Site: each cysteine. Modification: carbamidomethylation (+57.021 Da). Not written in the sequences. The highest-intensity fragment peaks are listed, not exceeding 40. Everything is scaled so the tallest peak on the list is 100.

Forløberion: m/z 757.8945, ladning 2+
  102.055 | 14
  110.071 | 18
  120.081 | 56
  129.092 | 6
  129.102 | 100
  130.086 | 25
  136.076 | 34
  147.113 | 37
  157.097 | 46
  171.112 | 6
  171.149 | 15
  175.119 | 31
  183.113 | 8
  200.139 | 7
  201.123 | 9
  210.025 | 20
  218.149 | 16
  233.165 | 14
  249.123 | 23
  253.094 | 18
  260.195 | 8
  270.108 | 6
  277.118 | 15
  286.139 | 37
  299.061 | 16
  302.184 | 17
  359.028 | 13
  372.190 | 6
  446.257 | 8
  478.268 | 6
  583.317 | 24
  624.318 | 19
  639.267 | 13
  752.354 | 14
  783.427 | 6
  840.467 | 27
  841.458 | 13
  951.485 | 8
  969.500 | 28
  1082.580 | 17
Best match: GVEFLEGTVHDIAK (very high)
Molecular formula: C68H107N17O22 | Theoretical neutral mass: 1513.7777 Da | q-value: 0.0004 | Neutral mass: 1513.774 Da | Residues the ladder does not order: G1-V2, T8-V9, D11-I12
Explained peaks:
102.055 imm E
110.071 imm H
120.081 imm F
129.102 a2
130.086 y1-NH3
147.113 y1
157.097 b2
200.139 y2-H2O
201.123 y2-NH3
218.149 y2
249.123 internal-EF-CO
253.094 internal-HD
277.118 internal-EF
286.139 b3
446.257 y4
583.317 y5
783.427 y7
840.467 y8
951.485 y9-H2O
969.500 y9
1082.580 y10

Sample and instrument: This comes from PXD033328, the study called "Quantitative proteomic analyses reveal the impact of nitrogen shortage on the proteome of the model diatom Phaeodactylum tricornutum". The sample originates from Phaeodactylum tricornutum. The sample: strain: Pt1 CCMP2561; material: cells; time: 7 days. The digest was prepared with trypsin. Measured on Q Exactive HF (HCD).